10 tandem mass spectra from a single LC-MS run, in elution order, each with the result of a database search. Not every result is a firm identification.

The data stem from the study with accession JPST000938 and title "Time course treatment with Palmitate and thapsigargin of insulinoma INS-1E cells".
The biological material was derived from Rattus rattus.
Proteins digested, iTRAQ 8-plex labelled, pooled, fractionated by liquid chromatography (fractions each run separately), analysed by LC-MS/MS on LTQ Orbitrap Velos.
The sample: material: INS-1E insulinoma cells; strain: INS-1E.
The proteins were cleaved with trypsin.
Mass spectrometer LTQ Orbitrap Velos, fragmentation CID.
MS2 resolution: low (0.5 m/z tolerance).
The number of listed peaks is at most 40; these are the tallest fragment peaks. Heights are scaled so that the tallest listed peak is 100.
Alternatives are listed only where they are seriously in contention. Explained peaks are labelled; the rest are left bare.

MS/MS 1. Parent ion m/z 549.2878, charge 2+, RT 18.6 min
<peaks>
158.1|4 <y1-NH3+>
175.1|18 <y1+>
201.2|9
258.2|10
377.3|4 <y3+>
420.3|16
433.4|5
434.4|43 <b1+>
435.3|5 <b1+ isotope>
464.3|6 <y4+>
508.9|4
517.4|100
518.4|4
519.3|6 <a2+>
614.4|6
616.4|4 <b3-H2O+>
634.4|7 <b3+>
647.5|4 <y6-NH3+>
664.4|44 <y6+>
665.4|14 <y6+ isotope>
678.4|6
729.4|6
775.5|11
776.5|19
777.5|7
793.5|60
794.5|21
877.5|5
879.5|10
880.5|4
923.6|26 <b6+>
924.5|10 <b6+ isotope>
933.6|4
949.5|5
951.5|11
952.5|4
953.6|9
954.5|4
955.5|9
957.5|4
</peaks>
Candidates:
#1 (+304.21)-ELSSSDR	toss-up, 55%
Precursor neutral mass: 1096.561 Da

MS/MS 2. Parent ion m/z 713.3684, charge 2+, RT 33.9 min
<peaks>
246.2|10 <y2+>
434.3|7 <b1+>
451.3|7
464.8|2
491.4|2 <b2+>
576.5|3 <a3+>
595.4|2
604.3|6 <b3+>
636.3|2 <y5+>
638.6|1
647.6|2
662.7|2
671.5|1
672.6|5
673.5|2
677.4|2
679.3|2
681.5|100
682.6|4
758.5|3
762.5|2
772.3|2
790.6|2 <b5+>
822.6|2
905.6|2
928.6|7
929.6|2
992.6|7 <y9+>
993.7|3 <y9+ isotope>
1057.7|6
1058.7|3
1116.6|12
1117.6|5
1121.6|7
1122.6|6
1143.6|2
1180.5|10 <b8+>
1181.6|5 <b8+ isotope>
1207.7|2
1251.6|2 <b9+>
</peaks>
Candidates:
#1 (+304.21)-EGLSVM(+15.99)QDAR	very likely, 90%
Modifications: an iTRAQ 8-plex tag on the N-terminus and oxidation on M6 | Share of listed intensity explained: 23% | Bonds covered: 6 of 9 | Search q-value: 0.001 | Precursor neutral mass: 1424.722 Da

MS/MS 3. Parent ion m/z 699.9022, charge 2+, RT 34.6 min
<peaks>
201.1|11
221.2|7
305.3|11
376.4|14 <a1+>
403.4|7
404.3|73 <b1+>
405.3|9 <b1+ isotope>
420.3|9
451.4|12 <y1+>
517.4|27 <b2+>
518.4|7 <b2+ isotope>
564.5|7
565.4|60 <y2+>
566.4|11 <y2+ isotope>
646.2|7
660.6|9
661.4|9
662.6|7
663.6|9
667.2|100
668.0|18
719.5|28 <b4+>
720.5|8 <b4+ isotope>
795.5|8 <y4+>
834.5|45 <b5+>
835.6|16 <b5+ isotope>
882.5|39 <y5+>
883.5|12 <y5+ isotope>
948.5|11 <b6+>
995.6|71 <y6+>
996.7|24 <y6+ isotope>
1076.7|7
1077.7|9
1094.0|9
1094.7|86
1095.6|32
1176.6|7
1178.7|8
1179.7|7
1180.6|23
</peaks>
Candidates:
#1 (+304.21)-VISDDNK(+304.21)	very likely, 95%
Modifications: an iTRAQ 8-plex tag on the N-terminus and an iTRAQ 8-plex tag on K7 | Share of listed intensity explained: 55% | Bonds covered: 6 of 6 | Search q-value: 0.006 | Precursor neutral mass: 1397.790 Da

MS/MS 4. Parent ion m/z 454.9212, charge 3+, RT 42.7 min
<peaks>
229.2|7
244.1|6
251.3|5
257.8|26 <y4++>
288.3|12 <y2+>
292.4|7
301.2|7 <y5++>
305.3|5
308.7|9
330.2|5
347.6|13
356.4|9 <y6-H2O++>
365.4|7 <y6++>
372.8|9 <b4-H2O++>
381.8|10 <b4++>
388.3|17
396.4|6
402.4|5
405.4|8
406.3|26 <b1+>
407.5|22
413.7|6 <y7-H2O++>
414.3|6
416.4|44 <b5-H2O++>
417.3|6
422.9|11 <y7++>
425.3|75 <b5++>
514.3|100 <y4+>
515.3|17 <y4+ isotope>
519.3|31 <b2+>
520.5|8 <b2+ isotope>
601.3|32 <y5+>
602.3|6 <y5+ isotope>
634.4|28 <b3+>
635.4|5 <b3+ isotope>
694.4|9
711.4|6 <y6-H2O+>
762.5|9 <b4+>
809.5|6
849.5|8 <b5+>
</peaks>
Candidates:
#1 (+304.21)-TLDQSPELR	near certain, 99%
Modifications: an iTRAQ 8-plex tag on the N-terminus | Share of listed intensity explained: 78% | Bonds covered: 6 of 8 | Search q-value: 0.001 | Precursor neutral mass: 1361.742 Da

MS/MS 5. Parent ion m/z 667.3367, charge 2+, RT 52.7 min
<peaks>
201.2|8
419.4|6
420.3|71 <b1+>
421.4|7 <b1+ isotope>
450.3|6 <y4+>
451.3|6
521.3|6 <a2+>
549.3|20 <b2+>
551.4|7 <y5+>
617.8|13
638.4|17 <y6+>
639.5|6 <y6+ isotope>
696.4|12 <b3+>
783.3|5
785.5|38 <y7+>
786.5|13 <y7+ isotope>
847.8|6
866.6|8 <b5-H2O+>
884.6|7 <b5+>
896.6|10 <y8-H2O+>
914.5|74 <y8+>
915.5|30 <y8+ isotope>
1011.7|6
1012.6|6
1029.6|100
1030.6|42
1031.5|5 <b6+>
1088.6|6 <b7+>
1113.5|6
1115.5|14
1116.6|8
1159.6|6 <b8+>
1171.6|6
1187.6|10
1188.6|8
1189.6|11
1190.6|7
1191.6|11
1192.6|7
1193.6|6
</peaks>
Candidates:
#1 (+304.21)-DEFSTFGAR	near certain, 99%
Modifications: an iTRAQ 8-plex tag on the N-terminus | Share of listed intensity explained: 55% | Bonds covered: 8 of 8 | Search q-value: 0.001 | Precursor neutral mass: 1332.659 Da

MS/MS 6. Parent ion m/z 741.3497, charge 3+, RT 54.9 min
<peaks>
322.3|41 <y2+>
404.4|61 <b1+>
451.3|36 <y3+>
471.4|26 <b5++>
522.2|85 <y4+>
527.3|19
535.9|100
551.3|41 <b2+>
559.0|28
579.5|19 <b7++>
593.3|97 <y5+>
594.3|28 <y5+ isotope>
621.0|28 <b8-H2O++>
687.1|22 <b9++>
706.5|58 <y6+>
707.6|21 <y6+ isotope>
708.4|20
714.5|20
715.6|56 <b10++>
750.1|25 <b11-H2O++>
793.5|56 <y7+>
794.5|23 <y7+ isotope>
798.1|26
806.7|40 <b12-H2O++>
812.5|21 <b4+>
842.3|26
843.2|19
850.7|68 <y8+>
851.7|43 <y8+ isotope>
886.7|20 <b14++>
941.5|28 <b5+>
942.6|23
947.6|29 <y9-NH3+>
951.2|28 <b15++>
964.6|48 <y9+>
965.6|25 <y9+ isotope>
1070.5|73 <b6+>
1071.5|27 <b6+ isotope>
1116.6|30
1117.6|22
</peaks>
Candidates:
#1 (+304.21)-VM(+15.99)NM(+15.99)EESTNGSLAAEFR	near certain, 99%
Modifications: an iTRAQ 8-plex tag on the N-terminus, oxidation on M2 and oxidation on M4 | Share of listed intensity explained: 78% | Bonds covered: 14 of 16 | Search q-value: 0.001 | Precursor neutral mass: 2221.027 Da

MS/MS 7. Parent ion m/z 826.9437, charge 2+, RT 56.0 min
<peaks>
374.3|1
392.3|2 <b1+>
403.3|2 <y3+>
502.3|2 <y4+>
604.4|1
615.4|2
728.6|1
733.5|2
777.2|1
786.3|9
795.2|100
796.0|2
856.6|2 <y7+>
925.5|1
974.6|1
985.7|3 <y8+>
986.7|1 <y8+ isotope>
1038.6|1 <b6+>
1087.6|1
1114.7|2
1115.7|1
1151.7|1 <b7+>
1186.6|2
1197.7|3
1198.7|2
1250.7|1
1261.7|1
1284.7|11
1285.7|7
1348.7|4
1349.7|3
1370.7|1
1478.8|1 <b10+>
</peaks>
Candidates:
#1 (+304.21)-SM(+15.99)EEQLLVVER	very likely, 90%
Modifications: an iTRAQ 8-plex tag on the N-terminus and oxidation on M2 | Share of listed intensity explained: 8% | Bonds covered: 7 of 10 | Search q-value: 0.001 | Precursor neutral mass: 1651.873 Da

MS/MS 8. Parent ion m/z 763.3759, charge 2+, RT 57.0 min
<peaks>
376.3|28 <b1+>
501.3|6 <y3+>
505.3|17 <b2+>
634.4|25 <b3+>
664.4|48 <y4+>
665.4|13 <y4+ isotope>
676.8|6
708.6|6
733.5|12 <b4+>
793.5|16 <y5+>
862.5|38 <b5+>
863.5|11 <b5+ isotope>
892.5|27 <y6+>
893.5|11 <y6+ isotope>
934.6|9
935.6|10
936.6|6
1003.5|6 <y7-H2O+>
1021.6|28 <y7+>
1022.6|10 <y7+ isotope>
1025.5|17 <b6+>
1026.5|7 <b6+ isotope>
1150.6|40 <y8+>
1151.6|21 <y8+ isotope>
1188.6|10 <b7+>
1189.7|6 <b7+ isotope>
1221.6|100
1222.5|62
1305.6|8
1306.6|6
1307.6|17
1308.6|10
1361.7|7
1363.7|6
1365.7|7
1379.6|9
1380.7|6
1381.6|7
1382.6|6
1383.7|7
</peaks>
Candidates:
#1 (+304.21)-AEEVEYYYR	near certain, 99%
Modifications: an iTRAQ 8-plex tag on the N-terminus | Share of listed intensity explained: 57% | Bonds covered: 7 of 8 | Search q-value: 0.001 | Precursor neutral mass: 1524.737 Da

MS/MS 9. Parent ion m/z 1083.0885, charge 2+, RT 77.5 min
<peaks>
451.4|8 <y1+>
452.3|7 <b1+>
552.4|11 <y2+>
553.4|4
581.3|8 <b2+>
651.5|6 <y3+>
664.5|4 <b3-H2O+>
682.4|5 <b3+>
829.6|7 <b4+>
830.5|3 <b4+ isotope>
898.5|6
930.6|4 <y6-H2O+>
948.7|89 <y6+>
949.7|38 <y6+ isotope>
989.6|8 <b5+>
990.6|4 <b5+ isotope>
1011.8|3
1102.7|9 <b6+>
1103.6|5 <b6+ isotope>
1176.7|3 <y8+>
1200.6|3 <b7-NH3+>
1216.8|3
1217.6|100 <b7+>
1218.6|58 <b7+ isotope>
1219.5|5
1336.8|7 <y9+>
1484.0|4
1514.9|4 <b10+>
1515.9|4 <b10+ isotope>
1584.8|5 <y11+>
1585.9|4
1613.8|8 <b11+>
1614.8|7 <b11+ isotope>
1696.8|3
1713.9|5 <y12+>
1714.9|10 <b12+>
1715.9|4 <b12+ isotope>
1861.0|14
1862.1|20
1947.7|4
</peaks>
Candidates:
#1 (+304.21)-FETFC(+57.02)LDPSLVTK(+304.21)	near certain, 99%
Modifications: an iTRAQ 8-plex tag on the N-terminus, carbamidomethylation on C5 and an iTRAQ 8-plex tag on K13 | Share of listed intensity explained: 86% | Bonds covered: 10 of 12 | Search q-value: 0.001 | Precursor neutral mass: 2164.162 Da

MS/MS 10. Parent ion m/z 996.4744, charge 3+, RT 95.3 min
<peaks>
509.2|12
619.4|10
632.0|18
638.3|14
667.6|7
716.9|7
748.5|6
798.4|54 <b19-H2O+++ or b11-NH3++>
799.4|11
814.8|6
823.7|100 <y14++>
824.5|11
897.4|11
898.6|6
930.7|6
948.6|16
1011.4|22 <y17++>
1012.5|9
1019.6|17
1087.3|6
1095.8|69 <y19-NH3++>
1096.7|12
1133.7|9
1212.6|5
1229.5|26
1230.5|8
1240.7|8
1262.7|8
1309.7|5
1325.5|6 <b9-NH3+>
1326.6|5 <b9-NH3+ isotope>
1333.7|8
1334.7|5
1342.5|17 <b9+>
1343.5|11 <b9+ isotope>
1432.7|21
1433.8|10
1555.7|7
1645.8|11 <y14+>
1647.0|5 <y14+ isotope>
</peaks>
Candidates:
#1 (+304.21)-TM(+15.99)NNVSTC(+57.02)NRLLNSSGPRSDC(+57.02)QR	long shot, 25%
Precursor neutral mass: 2986.401 Da